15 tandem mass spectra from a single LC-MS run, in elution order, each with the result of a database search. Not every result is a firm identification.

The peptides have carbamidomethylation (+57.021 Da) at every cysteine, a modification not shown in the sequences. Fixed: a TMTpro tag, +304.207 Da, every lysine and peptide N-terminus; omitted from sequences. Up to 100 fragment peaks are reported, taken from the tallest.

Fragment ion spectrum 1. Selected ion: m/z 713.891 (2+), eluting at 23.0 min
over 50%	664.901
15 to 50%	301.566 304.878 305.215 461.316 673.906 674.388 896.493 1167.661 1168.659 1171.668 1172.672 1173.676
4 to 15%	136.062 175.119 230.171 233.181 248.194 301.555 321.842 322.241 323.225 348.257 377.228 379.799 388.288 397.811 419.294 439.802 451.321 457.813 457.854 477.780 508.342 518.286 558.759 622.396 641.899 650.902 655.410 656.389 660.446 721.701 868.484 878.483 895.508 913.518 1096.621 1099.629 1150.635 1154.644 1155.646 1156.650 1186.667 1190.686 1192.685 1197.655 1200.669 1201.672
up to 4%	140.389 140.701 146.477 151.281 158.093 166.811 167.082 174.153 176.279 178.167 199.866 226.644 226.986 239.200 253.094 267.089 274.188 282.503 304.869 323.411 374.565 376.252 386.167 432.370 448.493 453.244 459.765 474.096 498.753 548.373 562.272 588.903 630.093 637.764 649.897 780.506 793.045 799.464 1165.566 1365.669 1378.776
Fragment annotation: 305.215 cleaved tag, 451.321 y_1, 461.316 b_1, 508.342 y_2, 655.410 y_3, 664.901 precursor-H3PO4²⁺, 674.388 b_4-H3PO4, 799.464 y_5, 868.484 y_6-H3PO4, 878.483 b_6-H3PO4
Ranking:
1. RS[Phospho]GSFGK [80%]
2. RSGS[Phospho]FGK [15%]

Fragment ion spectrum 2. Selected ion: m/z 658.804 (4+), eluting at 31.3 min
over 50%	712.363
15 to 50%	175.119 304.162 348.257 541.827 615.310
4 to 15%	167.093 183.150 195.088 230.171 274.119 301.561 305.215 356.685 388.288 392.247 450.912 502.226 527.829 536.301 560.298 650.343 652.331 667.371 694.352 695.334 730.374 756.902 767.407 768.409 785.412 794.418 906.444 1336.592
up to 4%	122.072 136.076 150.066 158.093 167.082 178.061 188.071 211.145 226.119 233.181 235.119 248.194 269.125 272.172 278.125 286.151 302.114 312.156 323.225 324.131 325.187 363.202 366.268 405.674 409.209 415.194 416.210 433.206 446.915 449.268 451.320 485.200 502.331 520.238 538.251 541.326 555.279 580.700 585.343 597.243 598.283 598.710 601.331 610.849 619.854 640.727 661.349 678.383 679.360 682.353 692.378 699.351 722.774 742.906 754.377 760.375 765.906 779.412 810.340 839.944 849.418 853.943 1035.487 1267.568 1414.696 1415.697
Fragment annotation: 136.076 imm. Y, 158.093 y_1-NH3, 167.093 internal-GH-CO, 175.119 y_1, 183.150 internal-PL-CO, 195.088 internal-GH, 211.145 internal-PL, 235.119 internal-HP, 286.151 y_2-H2O, 304.162 y_2, 305.215 cleaved tag, 324.131 internal-EGH, 356.685 y_6-H3PO4²⁺, 392.247 b_1, 405.674 y_6²⁺, 415.194 y_3-H2O, 433.206 y_3, 449.268 b_2, 502.226 y_4-H3PO4, 536.301 b_3, 541.827 b_5²⁺, 585.343 b_6²⁺, 615.310 y_5-H3PO4, 619.854 b_7-H3PO4²⁺, 650.343 b_4, 712.363 y_6-H3PO4, 765.906 b_9-H3PO4²⁺, 794.418 b_10-H3PO4²⁺, 810.340 y_6, 849.418 y_7-H3PO4, 906.444 y_8-H3PO4, 1035.487 y_9-H3PO4
Ranking:
1. SGSNKSS[Phospho]YEGHPLS[Phospho]EER [85%]
2. SGSNKS[Phospho]SYEGHPLS[Phospho]EER [10%]
Intensity explained: 56%

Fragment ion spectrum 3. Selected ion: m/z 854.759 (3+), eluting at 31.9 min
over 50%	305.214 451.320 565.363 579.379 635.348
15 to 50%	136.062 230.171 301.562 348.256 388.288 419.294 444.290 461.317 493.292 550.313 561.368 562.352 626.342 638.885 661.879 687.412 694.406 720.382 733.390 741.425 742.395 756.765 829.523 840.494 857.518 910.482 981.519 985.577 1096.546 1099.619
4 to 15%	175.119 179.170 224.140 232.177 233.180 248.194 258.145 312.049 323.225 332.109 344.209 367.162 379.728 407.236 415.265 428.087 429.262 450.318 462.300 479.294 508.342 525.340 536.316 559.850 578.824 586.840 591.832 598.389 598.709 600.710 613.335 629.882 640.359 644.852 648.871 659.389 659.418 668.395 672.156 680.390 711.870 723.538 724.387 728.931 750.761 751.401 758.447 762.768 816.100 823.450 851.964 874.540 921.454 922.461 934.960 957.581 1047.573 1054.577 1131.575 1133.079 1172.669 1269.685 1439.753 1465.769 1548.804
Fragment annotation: 305.214 cleaved tag, 332.109 internal-SED, 344.209 b_3²⁺, 379.728 b_4²⁺, 429.262 b_5²⁺, 451.320 y_1, 461.317 b_1, 493.292 b_6²⁺, 550.313 b_7²⁺, 561.368 y_2-H2O, 562.352 y_2-NH3, 579.379 y_2, 591.832 b_8-H3PO4²⁺, 635.348 b_9-H3PO4²⁺, 659.418 a_3, 687.412 b_3, 694.406 y_3, 741.425 b_4-NH3, 742.395 b_11-H3PO4²⁺, 758.447 b_4, 823.450 y_4, 829.523 a_5, 840.494 b_5-NH3, 857.518 b_5, 910.482 y_5, 957.581 a_6, 981.519 y_6, 985.577 b_6, 1096.546 y_7, 1099.619 b_7, 1269.685 b_9-H3PO4
Ranking:
1. RPEAVQNT[Phospho]SVDASEDQK [70%]
2. RPEAVQNTS[Phospho]VDASEDQK [25%]

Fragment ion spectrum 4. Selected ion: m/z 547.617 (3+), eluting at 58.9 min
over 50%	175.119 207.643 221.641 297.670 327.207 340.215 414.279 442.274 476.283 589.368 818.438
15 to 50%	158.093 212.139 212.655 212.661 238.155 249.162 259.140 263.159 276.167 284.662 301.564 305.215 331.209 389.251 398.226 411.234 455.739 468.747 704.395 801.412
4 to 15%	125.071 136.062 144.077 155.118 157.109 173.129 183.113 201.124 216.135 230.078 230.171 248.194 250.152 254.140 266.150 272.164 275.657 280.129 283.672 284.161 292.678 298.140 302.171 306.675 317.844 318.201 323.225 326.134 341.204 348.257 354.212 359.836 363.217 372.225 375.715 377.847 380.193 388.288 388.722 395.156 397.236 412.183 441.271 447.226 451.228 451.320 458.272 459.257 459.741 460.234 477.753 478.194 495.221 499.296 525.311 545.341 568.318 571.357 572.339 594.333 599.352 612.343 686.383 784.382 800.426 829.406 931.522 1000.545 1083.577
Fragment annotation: 157.109 y_1-H2O, 158.093 y_1-NH3, 173.129 internal-LS-CO, 175.119 y_1, 183.113 internal-LS-H2O, 201.124 internal-LS, 221.641 b_1²⁺, 230.078 internal-ND, 259.140 y_2-NH3, 263.159 b_2-H2O²⁺, 272.164 b_2²⁺, 276.167 y_2, 284.161 internal-SLT-H2O, 302.171 internal-SLT, 305.215 cleaved tag, 306.675 b_3-H3PO4²⁺, 363.217 b_4-H3PO4²⁺, 372.225 y_3-NH3, 389.251 y_3, 414.279 a_1, 442.274 b_1, 458.272 y_4-H2O, 459.257 y_4-NH3, 476.283 y_4, 477.753 b_6-H3PO4²⁺, 525.311 b_2-H2O, 571.357 y_5-H2O, 572.339 y_5-NH3, 589.368 y_5, 612.343 b_3-H3PO4, 686.383 y_6-H2O, 704.395 y_6, 800.426 y_7-H2O, 801.412 y_7-NH3, 818.438 y_7, 931.522 y_8, 1000.545 y_9-H3PO4
Ranking:
1. HTS[Phospho]LNDLSLTR [55%]
2. HT[Phospho]SLNDLSLTR [40%]

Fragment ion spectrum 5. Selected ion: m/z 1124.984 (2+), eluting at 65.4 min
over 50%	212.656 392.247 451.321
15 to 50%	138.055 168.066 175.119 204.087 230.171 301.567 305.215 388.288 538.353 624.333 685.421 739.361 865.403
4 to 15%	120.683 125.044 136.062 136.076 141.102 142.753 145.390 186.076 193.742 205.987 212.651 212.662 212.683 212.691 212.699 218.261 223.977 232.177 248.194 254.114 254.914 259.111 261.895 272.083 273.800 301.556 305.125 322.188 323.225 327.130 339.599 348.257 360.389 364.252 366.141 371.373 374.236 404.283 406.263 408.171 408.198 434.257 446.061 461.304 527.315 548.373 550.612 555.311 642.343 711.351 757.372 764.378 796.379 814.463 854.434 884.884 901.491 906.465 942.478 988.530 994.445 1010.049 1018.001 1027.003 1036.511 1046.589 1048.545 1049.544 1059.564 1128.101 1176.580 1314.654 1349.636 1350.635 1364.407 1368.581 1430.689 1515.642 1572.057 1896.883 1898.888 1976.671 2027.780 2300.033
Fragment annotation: 136.076 imm. Y, 305.215 cleaved tag, 364.252 a_1, 392.247 b_1, 451.321 y_1, 527.315 a_2, 538.353 y_2, 555.311 b_2, 624.333 b_3-H3PO4, 685.421 y_3, 739.361 b_4-H3PO4, 796.379 b_5-H3PO4, 814.463 y_4, 901.491 y_5, 988.530 y_6, 1059.564 y_7, 1314.654 y_10-H3PO4
Ranking:
1. SYS[Phospho]DGS[Phospho]EASSEFSK [99%]
Intensity explained: 31%

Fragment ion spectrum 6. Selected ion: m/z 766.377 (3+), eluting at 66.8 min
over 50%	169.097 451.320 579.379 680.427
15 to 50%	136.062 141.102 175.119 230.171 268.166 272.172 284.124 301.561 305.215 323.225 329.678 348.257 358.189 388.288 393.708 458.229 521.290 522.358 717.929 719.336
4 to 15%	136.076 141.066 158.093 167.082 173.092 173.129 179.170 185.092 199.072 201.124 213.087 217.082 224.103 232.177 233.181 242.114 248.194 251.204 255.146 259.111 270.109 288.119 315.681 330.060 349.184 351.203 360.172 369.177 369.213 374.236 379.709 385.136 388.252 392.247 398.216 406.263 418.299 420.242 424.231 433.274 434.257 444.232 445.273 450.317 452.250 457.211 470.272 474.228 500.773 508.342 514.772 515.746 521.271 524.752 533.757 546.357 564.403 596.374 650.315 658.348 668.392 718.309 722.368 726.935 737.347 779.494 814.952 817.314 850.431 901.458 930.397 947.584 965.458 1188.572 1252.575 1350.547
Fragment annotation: 268.166 internal-PAV, 270.109 internal-DTA-H2O, 284.124 internal-ADP, 288.119 internal-DTA, 305.215 cleaved tag, 369.213 internal-PAVT, 451.320 y_1, 452.250 b_1, 521.271 b_2-H3PO4, 522.358 y_2, 579.379 y_3, 650.315 b_3-H3PO4, 680.427 y_4, 737.347 b_4-H3PO4, 779.494 y_5, 817.314 b_4-H2O, 850.431 b_5-H3PO4, 930.397 b_5-H2O, 947.584 y_7, 965.458 b_6-H3PO4, 1252.575 b_9-H3PO4, 1350.547 b_9
Ranking:
1. M[Oxidation]S[Phospho]ESLDTADPAVTGAK [90%]
Intensity explained: 35%

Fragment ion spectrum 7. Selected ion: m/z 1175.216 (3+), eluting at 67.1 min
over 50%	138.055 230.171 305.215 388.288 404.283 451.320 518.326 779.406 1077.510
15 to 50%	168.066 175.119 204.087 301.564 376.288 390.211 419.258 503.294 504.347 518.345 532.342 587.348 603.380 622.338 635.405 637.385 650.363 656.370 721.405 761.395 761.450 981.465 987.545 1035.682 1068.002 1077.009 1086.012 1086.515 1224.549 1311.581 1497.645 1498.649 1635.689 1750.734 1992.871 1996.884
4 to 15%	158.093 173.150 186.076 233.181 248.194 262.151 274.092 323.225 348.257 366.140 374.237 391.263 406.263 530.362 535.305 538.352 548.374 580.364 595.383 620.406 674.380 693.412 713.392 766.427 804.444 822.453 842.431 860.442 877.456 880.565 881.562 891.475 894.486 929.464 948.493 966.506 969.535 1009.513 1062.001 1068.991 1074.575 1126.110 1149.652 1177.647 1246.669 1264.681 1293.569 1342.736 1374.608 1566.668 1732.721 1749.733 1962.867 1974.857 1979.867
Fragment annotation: 305.215 cleaved tag, 391.263 a_1, 419.258 b_1, 451.320 y_1, 504.347 a_2, 518.345 b_4²⁺, 532.342 b_2, 580.364 y_2, 595.383 b_6²⁺, 603.380 b_3, 637.385 y_3, 766.427 y_4, 877.456 y_5-NH3, 894.486 y_5, 1009.513 y_6, 1035.682 b_4, 1497.645 y_10, 1498.649 y_10 13C, 1566.668 y_11-H3PO4
Ranking:
1. NLAKPGVT[Phospho]STSDS[Phospho]EDEDDQEGEK [20%]
2. NLAKPGVTS[Phospho]TSDS[Phospho]EDEDDQEGEK [20%]
3. NLAKPGVTSTS[Phospho]DS[Phospho]EDEDDQEGEK [10%]
4. NLAKPGVTST[Phospho]SDS[Phospho]EDEDDQEGEK [10%]

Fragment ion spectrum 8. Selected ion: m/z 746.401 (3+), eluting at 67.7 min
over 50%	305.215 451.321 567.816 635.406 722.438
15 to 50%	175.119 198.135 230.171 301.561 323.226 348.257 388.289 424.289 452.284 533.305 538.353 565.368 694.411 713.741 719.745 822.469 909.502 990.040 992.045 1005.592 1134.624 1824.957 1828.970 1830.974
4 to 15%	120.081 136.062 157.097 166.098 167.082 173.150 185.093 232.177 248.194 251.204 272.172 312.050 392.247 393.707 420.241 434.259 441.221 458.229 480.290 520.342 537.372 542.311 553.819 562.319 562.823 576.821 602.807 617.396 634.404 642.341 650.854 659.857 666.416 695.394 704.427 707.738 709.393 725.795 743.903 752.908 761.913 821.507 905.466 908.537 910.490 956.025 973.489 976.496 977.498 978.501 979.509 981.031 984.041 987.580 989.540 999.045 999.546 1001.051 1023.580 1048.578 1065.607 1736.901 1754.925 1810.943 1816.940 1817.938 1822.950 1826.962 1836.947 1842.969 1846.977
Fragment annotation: 120.081 imm. F, 157.097 internal-PS-CO, 167.082 internal-PS-H2O, 185.093 internal-PS, 305.215 cleaved tag, 424.289 a_1, 451.321 y_1, 452.284 b_1, 458.229 internal-LEQS, 520.342 y_2-H2O, 533.305 b_6²⁺, 537.372 a_2, 538.353 y_2, 565.368 b_2, 567.816 b_7-H3PO4²⁺, 617.396 y_3-H2O, 635.406 y_3, 659.857 b_9-H3PO4²⁺, 666.416 a_3, 694.411 b_3, 704.427 y_4-H2O, 709.393 b_10-H3PO4²⁺, 713.741 precursor-H3PO4³⁺, 722.438 y_4, 752.908 b_11-H3PO4²⁺, 821.507 y_5, 822.469 b_4, 908.537 y_6, 909.502 b_5, 987.580 y_7-H2O, 1005.592 y_7, 1048.578 b_6-NH3, 1065.607 b_6, 1134.624 b_7-H3PO4
Ranking:
1. FLEQSRS[Phospho]PSVSPSK [99%]
Intensity explained: 52%

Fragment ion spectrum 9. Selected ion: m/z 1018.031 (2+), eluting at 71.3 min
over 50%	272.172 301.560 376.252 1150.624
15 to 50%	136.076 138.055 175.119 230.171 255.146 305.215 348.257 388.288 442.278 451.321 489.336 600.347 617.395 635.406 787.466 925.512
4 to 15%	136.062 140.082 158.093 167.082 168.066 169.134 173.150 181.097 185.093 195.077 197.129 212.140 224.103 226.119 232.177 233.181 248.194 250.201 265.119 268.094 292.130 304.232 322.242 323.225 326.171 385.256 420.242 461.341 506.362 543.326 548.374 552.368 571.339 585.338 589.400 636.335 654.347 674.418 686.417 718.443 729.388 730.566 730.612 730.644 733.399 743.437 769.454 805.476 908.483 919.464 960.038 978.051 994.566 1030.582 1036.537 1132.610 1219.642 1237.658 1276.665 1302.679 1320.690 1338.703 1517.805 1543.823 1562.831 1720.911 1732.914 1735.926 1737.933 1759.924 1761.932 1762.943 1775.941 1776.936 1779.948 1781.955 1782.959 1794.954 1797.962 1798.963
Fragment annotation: 158.093 y_1-NH3, 169.134 internal-PV-CO, 175.119 y_1, 197.129 internal-PV, 226.119 internal-PQ, 255.146 y_2-NH3, 272.172 y_2, 305.215 cleaved tag, 326.171 internal-PVE, 348.257 a_1, 376.252 b_1, 385.256 y_3, 442.278 y_4, 461.341 a_2, 489.336 b_2, 543.326 y_5, 589.400 a_3, 600.347 y_6, 617.395 b_3, 718.443 b_4, 729.388 y_7, 787.466 b_5-H3PO4, 908.483 y_9-NH3, 925.512 y_9, 1036.537 y_10-NH3, 1132.610 y_11-H2O, 1150.624 y_11, 1219.642 y_12-H3PO4, 1320.690 y_13-H3PO4
Ranking:
1. ALQTS[Phospho]PQPVEGTGLPR [95%]
Intensity explained: 51%

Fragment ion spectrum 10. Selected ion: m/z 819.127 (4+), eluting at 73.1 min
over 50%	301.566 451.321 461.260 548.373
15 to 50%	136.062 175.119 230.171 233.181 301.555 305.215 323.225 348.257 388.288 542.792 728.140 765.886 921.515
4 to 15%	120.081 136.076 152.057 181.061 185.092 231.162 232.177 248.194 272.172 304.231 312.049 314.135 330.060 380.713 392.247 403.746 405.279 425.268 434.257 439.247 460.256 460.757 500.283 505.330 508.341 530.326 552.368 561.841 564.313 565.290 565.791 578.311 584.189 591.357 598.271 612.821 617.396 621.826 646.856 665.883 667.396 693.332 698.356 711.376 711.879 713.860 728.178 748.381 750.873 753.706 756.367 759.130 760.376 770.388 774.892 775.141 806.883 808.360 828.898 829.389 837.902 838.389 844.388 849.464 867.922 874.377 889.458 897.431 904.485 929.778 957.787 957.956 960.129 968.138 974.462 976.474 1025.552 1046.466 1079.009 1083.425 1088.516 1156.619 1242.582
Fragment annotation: 120.081 imm. F, 136.076 imm. Y, 231.162 b_1²⁺, 305.215 cleaved tag, 314.135 internal-PTD, 403.746 b_4²⁺, 451.321 y_1, 461.260 b_5²⁺, 542.792 b_6²⁺, 548.373 y_2, 578.311 b_7²⁺, 591.357 b_2-NH3, 612.821 b_8-H3PO4²⁺, 617.396 y_3-H3PO4, 646.856 y_9-H3PO4²⁺, 711.376 y_10-H3PO4²⁺, 711.879 y_10-H3PO4²⁺ 13C, 828.898 b_12-H3PO4²⁺, 904.485 b_5-NH3, 921.515 b_5, 1046.466 y_16-H3PO4²⁺
Ranking:
1. RFPTDYAS[Phospho]TSEDEFGSNRNS[Phospho]PK [35%]
2. RFPTDYASTS[Phospho]EDEFGSNRNS[Phospho]PK [25%]
3. RFPTDYAST[Phospho]SEDEFGSNRNS[Phospho]PK [15%]
4. RFPTDYAS[Phospho]TSEDEFGS[Phospho]NRNSPK [5%]

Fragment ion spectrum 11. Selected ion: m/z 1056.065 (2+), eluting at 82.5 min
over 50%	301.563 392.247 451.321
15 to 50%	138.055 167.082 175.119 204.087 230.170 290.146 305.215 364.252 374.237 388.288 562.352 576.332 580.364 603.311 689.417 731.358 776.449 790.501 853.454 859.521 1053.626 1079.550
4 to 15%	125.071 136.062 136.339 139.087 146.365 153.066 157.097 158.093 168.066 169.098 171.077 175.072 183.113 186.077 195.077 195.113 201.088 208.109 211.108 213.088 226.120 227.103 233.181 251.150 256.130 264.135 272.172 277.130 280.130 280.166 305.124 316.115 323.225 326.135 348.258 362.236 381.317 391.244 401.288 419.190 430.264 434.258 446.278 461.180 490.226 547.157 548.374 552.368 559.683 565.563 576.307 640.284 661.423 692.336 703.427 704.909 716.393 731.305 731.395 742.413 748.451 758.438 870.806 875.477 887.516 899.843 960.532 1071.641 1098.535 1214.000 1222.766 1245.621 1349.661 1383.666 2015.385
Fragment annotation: 305.215 cleaved tag, 364.252 a_1, 392.247 b_1, 451.321 y_1, 562.352 y_2-H2O, 576.307 y_7²⁺, 576.332 b_3, 580.364 y_2, 661.423 a_4, 689.417 b_4, 748.451 a_5, 758.438 b_5-H2O, 776.449 b_5, 790.501 y_4, 859.521 y_5-H3PO4, 960.532 b_7, 1053.626 y_7-H3PO4
Ranking:
1. SPSLSPSPPS[Phospho]PIEK [99%]
Intensity explained: 36%

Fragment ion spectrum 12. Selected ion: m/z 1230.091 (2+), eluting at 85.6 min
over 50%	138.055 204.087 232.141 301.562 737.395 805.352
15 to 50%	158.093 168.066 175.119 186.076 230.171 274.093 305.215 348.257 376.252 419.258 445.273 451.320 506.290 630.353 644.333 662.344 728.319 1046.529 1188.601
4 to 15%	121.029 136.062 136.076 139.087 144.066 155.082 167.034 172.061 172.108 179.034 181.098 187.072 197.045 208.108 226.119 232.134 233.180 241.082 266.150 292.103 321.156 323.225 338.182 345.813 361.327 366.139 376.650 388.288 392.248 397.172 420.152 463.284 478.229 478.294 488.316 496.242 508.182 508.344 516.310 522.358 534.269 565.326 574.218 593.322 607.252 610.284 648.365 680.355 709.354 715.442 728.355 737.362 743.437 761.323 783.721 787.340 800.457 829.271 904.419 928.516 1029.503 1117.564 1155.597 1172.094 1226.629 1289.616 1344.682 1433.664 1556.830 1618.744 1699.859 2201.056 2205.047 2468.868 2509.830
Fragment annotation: 136.076 imm. Y, 158.093 y_1-NH3, 175.119 y_1, 266.150 internal-APP, 305.215 cleaved tag, 321.156 y_2-NH3, 338.182 y_2, 397.172 internal-PPDS, 419.258 b_1, 478.294 a_2, 496.242 internal-PPDSV, 506.290 b_2, 534.269 y_4-NH3, 565.326 a_3, 593.322 b_3, 610.284 internal-PPDSVN, 662.344 b_4-H3PO4, 737.395 y_6, 1029.503 y_9-NH3, 1046.529 y_9, 1117.564 y_10, 1188.601 y_11, 1699.859 y_16
Ranking:
1. NSSS[Phospho]PVSLDAAPPDSVNVYR [80%]
2. NSSSPVS[Phospho]LDAAPPDSVNVYR [15%]

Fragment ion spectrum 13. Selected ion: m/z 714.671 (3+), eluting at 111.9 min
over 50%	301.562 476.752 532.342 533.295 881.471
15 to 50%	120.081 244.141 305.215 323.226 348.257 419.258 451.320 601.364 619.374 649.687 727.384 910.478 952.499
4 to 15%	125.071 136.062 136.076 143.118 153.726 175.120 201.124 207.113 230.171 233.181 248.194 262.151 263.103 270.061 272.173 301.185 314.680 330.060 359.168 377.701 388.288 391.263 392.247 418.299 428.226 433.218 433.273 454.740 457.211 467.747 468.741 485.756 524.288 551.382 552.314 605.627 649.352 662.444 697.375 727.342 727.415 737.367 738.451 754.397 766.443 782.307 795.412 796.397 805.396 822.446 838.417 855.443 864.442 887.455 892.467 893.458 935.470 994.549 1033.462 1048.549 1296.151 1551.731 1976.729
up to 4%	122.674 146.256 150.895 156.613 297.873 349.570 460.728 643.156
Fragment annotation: 120.081 imm. F, 175.120 y_1, 244.141 y_2-H3PO4, 305.215 cleaved tag, 314.680 y_5-H3PO4²⁺, 359.168 y_3-H3PO4, 391.263 a_1, 419.258 b_1, 532.342 b_2, 601.364 b_3-H2O, 619.374 b_3, 738.451 a_4, 766.443 b_4, 864.442 b_5-NH3, 881.471 b_5, 994.549 b_6
Ranking:
1. NLSFDIPTGS[Phospho]LRDS[Phospho]R [80%]
2. NLSFDIPT[Phospho]GSLRDS[Phospho]R [20%]

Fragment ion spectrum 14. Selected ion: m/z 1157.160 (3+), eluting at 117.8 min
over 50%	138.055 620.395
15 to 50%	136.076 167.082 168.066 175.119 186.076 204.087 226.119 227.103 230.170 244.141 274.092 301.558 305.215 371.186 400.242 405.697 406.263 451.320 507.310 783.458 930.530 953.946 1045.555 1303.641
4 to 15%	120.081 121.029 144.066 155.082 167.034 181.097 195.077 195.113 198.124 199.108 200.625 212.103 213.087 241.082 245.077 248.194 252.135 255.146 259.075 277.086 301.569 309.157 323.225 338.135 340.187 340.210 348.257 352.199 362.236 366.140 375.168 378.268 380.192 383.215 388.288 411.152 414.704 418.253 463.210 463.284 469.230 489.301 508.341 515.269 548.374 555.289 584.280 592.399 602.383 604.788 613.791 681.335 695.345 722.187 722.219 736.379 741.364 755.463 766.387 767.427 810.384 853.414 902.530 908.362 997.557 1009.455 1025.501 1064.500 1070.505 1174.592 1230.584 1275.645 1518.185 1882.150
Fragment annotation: 120.081 imm. F, 136.076 imm. Y, 175.119 y_1, 200.625 y_3-H3PO4²⁺, 244.141 y_2-H3PO4, 305.215 cleaved tag, 340.187 internal-PEL, 371.186 y_6-H3PO4²⁺, 378.268 a_1, 400.242 y_3-H3PO4, 406.263 b_1, 469.230 internal-EPEL, 489.301 b_2-H2O, 507.310 b_2, 515.269 y_4-H3PO4, 592.399 a_3, 602.383 b_3-H2O, 620.395 b_3, 741.364 y_6-H3PO4, 755.463 a_4, 783.458 b_4, 902.530 a_5, 908.362 y_7-H3PO4, 930.530 b_5, 1045.555 b_6, 1174.592 b_7, 1275.645 a_8, 1303.641 b_8
Ranking:
1. TTLYFDEEPELEM[Oxidation]ESLTDS[Phospho]PEDRS[Phospho]R [85%]
2. TTLYFDEEPELEM[Oxidation]ES[Phospho]LTDSPEDRS[Phospho]R [5%]
3. TTLYFDEEPELEM[Oxidation]ESLT[Phospho]DSPEDRS[Phospho]R [5%]
Intensity explained: 39%

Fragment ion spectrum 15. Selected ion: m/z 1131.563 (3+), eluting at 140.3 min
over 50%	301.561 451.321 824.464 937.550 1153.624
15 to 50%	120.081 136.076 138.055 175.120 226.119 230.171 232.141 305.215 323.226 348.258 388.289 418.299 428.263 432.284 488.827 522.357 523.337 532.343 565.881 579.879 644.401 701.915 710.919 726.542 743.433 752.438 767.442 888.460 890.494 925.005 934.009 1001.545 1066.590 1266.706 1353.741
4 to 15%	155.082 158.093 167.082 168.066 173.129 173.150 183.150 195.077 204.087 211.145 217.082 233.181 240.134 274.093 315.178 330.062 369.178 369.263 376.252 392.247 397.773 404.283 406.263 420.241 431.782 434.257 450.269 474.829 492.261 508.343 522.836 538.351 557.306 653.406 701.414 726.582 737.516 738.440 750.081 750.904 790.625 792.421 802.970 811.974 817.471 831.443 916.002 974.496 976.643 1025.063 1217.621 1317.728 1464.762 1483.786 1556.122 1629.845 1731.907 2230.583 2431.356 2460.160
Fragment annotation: 120.081 imm. F, 158.093 y_1-NH3, 175.120 y_1, 232.141 y_2, 305.215 cleaved tag, 315.178 y_3-CH4SO, 369.263 b_1²⁺, 397.773 b_2²⁺, 428.263 y_4-CH4SO, 432.284 b_3-H3PO4²⁺, 488.827 b_4-H3PO4²⁺, 492.261 y_4, 532.343 b_5-H3PO4²⁺, 557.306 y_5-CH4SO, 653.406 b_7-H3PO4²⁺, 710.919 b_8-H3PO4²⁺, 737.516 b_1, 750.904 b_8-H2O²⁺, 767.442 y_7-CH4SO, 824.464 y_8-CH4SO, 831.443 y_7, 888.460 y_8, 937.550 y_9-CH4SO, 976.643 b_4-H3PO4, 1001.545 y_9, 1066.590 y_10-CH4SO, 1153.624 y_11-CH4SO, 1217.621 y_11, 1266.706 y_12-CH4SO
Ranking:
1. KGS[Phospho]LSIEDTFES[Phospho]ISELGPLELM[Oxidation]GR [55%]
2. KGS[Phospho]LSIEDT[Phospho]FESISELGPLELM[Oxidation]GR [40%]

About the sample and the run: The biological source of the sample is Mus musculus. The proteins had been digested by trypsin. Measured on Q Exactive HF (HCD).